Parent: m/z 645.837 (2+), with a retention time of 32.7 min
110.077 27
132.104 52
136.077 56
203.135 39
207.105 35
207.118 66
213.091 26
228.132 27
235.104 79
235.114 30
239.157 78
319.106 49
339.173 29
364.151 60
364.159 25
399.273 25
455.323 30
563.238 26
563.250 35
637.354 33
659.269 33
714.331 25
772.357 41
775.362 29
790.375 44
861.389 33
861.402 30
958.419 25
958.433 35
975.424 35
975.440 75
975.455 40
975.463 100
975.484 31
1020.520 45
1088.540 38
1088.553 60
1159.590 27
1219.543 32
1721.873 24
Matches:
  SFEAQGGLANIAI: 99%
Modifications: none
Elemental formula: C57H91N15O19
Theoretical neutral mass: 1289.6616 Da
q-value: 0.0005
From protein: HLA class II histocompatibility antigen, DP alpha 1 chain (HLA-DPA1, P20036)
Residues: 84-96
Taxon: Homo sapiens
Residues the ladder does not order: S1-F2, A4-Q5, G6-L8
Fragment assignments:
132.10: y1
203.14: y2
235.10: b2
364.15: b3
563.25: b5
790.38: b8
861.40: b9
975.46: b10
1088.54: b11
1159.59: b12
659.27: b7-H2O
772.36: b8-H2O
958.43: b10-NH3

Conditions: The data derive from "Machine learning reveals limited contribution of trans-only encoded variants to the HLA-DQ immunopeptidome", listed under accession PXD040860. Organism(s): Homo sapiens. The sample: run type: fraction series; strain: IHW09090; material: HLA-homozygous B lymphoblastoid cells; medium: RPMI with 15% fetal bovine serum and sodium pyruvate; extract: HLA-DQ-bound peptides (SPVL3 antibody affinity eluate); fraction: RP-HPLC fraction 24. A protease was not used on the sample before the peptides were measured. Instrument used: TripleTOF 5600.